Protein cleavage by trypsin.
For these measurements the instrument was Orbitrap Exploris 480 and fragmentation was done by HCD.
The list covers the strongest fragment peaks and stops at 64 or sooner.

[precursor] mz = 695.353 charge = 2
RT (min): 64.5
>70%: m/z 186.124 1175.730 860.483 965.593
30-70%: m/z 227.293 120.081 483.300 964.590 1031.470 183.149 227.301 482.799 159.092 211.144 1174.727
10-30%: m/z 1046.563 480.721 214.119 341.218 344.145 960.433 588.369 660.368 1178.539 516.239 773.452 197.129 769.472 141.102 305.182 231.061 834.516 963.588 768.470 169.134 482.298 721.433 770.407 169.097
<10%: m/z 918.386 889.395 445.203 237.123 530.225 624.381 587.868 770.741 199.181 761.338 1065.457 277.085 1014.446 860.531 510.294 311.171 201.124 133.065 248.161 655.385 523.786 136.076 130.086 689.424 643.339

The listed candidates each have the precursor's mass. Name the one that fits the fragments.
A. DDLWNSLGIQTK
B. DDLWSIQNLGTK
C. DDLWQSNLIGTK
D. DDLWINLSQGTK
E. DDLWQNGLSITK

Choose B, DDLWSIQNLGTK.

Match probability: 99%
Fragment ions:
130.086	y1-NH3
159.092	Imm-W
231.061	b2
248.161	y2
305.182	y3
344.145	b3
523.786	y9²⁺
530.225	b4
643.339	y6-NH3
660.368	y6
773.452	y7
860.483	y8
1046.563	y9